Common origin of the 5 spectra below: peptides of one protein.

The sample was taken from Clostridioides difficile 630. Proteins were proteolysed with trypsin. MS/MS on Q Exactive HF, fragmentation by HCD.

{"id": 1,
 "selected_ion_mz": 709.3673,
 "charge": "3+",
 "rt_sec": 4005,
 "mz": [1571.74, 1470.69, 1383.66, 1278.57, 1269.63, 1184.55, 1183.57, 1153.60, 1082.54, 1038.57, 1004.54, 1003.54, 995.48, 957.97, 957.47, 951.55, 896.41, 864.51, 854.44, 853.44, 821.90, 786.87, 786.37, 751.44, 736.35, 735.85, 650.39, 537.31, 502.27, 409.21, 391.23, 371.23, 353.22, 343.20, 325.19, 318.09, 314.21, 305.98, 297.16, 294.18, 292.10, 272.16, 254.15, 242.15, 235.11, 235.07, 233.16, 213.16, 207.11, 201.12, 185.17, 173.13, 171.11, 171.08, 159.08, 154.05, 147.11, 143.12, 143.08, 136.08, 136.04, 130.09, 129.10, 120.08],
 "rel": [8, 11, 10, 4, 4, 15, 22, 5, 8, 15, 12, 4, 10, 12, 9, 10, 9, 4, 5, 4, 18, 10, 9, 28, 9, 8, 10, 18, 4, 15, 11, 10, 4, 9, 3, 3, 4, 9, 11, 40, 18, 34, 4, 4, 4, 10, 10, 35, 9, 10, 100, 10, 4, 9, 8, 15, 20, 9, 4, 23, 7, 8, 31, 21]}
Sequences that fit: {"VITGLATSDDDSSITIKDFK": "99%"}
Explained peaks: y1 147.11; y2 294.18; y3 409.21; y4 537.31; y5 650.39; y6 751.44; y7 864.51; y8 951.55; y10 1153.60; y12 1383.66; y13 1470.69; y13++ 735.85; y14 1571.74; y14++ 786.37; y15++ 821.90; y18++ 957.47; b2 213.16; b3 314.21; b4 371.23; y1-H2O 129.10; y1-NH3 130.09; b4-H2O 353.22; a2 185.17; int(GL-CO) 143.12; int(TG) 159.08; int(GL) 171.11; int(SI-CO) 173.13; int(SI) 201.12; int(GLA) 242.15; int(ITG-H2O) 254.15; int(ITG) 272.16; int(SDD) 318.09; int(TGLA) 343.20; F immonium 120.08; y14++ M+1 786.87; y18++ M+1 957.97

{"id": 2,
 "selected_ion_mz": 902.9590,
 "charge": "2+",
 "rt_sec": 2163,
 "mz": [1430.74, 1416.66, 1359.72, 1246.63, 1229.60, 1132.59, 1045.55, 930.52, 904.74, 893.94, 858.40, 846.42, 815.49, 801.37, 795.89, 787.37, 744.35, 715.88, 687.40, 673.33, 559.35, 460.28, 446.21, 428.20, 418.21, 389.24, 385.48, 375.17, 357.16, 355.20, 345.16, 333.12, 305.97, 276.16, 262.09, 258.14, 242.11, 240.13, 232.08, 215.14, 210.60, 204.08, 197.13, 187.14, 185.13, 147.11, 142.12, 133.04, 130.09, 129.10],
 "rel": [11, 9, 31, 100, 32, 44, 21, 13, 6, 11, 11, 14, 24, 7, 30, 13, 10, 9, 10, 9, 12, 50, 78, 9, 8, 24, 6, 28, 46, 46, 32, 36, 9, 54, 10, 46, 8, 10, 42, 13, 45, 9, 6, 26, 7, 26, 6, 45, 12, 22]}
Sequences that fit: {"ITC[Carbamidomethyl]AINSDDKQVAIEK": "99%"}
Explained peaks: y1 147.11; y2 276.16; y3 389.24; y4 460.28; y5 559.35; y6 687.40; y7 815.49; y8 930.52; y9 1045.55; y10 1132.59; y11 1246.63; y12 1359.72; y13 1430.74; y13++ 715.88; y14++ 795.89; y15++ 846.42; b2 215.14; b3 375.17; b4 446.21; b6 673.33; b13 1416.66; y1-H2O 129.10; y1-NH3 130.09; y2-H2O 258.14; y11-NH3 1229.60; y14-NH3++ 787.37; b2-H2O 197.13; b3-H2O 357.16; b4-H2O 428.20; a2 187.14; a4 418.21; p-H2O++ 893.94; int(AI) 185.13; int(C[Carbamidomethyl]A-CO) 204.08; int(C[Carbamidomethyl]A) 232.08; int(TC[Carbamidomethyl]) 262.09; int(TC[Carbamidomethyl]A) 333.12; int(C[Carbamidomethyl]AI) 345.16; C(cam) immonium 133.04

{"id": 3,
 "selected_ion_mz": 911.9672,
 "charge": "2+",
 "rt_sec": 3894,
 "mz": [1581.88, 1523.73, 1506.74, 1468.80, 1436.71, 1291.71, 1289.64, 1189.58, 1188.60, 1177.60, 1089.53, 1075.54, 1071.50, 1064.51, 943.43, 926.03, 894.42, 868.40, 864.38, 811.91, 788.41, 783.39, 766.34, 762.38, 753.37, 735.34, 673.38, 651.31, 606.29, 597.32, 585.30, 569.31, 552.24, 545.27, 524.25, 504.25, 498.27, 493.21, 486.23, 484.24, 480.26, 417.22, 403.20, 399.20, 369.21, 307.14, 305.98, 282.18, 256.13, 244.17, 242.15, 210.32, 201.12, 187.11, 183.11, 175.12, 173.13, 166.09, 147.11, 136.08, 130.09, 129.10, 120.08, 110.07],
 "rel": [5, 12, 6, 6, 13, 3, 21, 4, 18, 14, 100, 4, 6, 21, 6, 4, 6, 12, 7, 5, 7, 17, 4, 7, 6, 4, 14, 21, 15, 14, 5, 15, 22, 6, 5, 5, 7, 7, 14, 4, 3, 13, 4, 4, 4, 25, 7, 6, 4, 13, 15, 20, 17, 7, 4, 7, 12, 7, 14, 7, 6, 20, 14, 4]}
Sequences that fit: {"ISVSFTVPKEELGEC[Carbamidomethyl]K": "99%"}
Explained peaks: y1 147.11; y2 307.14; y4 493.21; y5 606.29; y6 735.34; y7 864.38; y9 1089.53; y9++ 545.27; y10 1188.60; y11 1289.64; y12 1436.71; y13 1523.73; y13++ 762.38; y14++ 811.91; b2 201.12; y1-H2O 129.10; y1-NH3 130.09; y9-H2O 1071.50; y13-NH3 1506.74; y13-H2O++ 753.37; b2-H2O 183.11; b3-H2O 282.18; b4-H2O 369.21; a2 173.13; int(SV) 187.11; int(PKEE) 484.24; int(PKEEL) 597.32; F immonium 120.08

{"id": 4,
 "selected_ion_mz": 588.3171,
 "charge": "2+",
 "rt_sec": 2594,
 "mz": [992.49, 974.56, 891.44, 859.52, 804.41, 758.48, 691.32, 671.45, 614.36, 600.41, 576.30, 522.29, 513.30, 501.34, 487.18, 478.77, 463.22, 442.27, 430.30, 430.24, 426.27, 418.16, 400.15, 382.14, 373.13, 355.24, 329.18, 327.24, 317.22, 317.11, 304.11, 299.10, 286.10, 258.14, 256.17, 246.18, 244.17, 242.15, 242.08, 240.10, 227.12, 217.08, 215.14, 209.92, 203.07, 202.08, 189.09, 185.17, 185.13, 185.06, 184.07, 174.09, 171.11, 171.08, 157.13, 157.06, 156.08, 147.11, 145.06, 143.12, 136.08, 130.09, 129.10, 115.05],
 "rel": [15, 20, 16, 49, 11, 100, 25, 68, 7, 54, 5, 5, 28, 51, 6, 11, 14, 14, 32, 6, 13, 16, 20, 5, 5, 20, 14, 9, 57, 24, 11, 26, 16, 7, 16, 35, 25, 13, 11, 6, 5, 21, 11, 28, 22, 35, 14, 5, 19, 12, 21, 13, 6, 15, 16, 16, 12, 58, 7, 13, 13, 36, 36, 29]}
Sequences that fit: {"GGSDTSAVALAVK": "99%"}
Explained peaks: y1 147.11; y2 246.18; y3 317.22; y4 430.30; y5 501.34; y6 600.41; y7 671.45; y8 758.48; y9 859.52; y10 974.56; b2 115.05; b3 202.08; b4 317.11; b5 418.16; y1-H2O 129.10; y1-NH3 130.09; y10-H2O++ 478.77; y11-H2O++ 522.29; b3-H2O 184.07; b4-H2O 299.10; b5-H2O 400.15; b6-H2O 487.18; a3 174.09; int(AV-CO) 143.12; int(GS) 145.06; int(AL-CO) 157.13; int(TS-H2O) 171.08; int(AV) 171.11; int(SD-H2O) 185.06; int(AL) 185.13; int(TS) 189.09; int(SD) 203.07; int(DT) 217.08; int(AVA) 242.15; int(ALA) 256.17; int(SAV) 258.14; int(SDT-H2O) 286.10; int(SDT) 304.11; int(SAVA) 329.18; int(AVAL) 355.24

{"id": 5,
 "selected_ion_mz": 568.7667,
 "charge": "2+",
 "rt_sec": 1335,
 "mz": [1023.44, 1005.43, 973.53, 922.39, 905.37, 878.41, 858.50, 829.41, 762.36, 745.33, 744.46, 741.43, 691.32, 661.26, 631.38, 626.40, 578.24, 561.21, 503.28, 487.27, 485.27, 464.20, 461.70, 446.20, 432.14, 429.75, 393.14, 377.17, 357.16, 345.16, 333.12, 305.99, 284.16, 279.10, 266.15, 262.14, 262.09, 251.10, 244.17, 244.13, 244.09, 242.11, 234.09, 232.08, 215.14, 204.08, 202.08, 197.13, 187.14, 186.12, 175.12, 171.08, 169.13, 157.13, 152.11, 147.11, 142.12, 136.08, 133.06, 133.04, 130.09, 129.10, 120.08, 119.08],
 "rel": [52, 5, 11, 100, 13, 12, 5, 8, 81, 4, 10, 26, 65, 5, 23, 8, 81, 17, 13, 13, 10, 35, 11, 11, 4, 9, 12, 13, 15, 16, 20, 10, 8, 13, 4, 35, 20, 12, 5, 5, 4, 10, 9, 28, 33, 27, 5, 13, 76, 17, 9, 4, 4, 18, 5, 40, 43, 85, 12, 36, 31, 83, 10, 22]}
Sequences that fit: {"ITC[Carbamidomethyl]AINSDDK": "99%"}
Explained peaks: y1 147.11; y2 262.14; y3 377.17; y4 464.20; y5 578.24; y6 691.32; y7 762.36; y8 922.39; y8++ 461.70; y9 1023.44; b2 215.14; b4 446.20; y1-H2O 129.10; y1-NH3 130.09; y2-H2O 244.13; y5-NH3 561.21; y8-NH3 905.37; y9-H2O 1005.43; b2-H2O 197.13; b3-H2O 357.16; a2 187.14; int(NS) 202.08; int(C[Carbamidomethyl]A-CO) 204.08; int(C[Carbamidomethyl]A) 232.08; int(TC[Carbamidomethyl]-CO) 234.09; int(TC[Carbamidomethyl]) 262.09; int(TC[Carbamidomethyl]A) 333.12; int(C[Carbamidomethyl]AI) 345.16; int(NSDD) 432.14; C(cam) immonium 133.04

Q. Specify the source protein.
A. Aspartokinase (lysC, Q188C0).

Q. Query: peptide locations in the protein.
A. GGSDTSAVALAVK (151-163), VITGLATSDDDSSITIKDFK (251-270), ISVSFTVPKEELGECK (301-316), ITCAINSDDK (375-384), ITCAINSDDKQVAIEK (375-390).

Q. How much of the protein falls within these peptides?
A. Covered residues: 65/397 (16%).